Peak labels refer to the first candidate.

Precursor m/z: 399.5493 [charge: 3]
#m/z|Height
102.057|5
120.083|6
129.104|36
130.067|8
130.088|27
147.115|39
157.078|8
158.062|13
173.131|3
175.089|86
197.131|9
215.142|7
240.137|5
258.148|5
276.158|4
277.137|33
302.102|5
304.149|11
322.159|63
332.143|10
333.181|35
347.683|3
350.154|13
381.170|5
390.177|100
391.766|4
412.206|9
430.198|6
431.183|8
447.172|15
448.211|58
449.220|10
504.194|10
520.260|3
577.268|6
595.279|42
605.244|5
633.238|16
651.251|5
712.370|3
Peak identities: [(102.057, "a1"), (130.088, "y1-NH3"), (147.115, "y1"), (215.142, "a2"), (347.683, "y6-H2O++"), (412.206, "y7-H2O++"), (712.370, "y6")]
Peptide call: ELLEEGHEIK
Match confidence: low

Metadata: Sample details: material: bacterial cells; medium: meat simulation medium; time: exponential growth phase. Proteolysis was carried out with trypsin. MS instrument: Q Exactive HF-X | fragmentation: HCD.